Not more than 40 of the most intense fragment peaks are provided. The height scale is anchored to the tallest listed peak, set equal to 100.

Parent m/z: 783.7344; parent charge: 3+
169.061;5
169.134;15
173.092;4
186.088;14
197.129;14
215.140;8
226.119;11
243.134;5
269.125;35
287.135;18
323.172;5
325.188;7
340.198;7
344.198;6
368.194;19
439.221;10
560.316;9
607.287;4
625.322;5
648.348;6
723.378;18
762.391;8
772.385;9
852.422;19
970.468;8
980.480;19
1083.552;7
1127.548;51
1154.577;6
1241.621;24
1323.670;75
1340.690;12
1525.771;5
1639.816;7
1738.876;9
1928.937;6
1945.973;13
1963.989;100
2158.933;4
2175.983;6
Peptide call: GQTVPQVNNAVSALC(cam)K(cam)SVYEK, probable
Modified residues: carbamidomethylation on C15 and carbamidomethylation on K16; Formula: C100H165N29O34S; Calculated mass: 2348.1794 Da; Precursor mass error: +0.8 ppm; Backbone bonds with an ion: 12 of 20; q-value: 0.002; Observed mass: 2348.181 Da; Order not shown by the fragments: G1-Q2, P5-Q6, N9-A10, S12-A13, C15-K16, S17-V18, Y19-K21
Fragment matches: {"439.22": "y3 +YEK", "625.32": "y5 +SV", "970.47": "y7 +C(cam)K(cam)", "1083.55": "y8 +L", "1241.62": "y10 +SA", "1340.69": "y11 +V", "1525.77": "y13 +NA", "1639.82": "y14 +N", "1738.88": "y15 +V", "1963.99": "y17 +PQ", "186.09": "b2 +GQ", "287.14": "b3 +T", "1323.67": "y11-NH3", "1945.97": "y17-H2O", "169.06": "b2-NH3", "269.13": "b3-H2O", "368.19": "b4-H2O", "169.13": "VP-CO internal", "197.13": "VP internal", "226.12": "PQ internal", "325.19": "VPQ internal"}

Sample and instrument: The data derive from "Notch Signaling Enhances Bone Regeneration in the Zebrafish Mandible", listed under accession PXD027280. The sample analysed here came from Danio rerio. Sample details: material: regenerating mandible tissue. Protease used: trypsin. Acquired on Q Exactive HF. Multiply charged fragments may be listed at their singly charged m/z, since the data were charge-deconvoluted.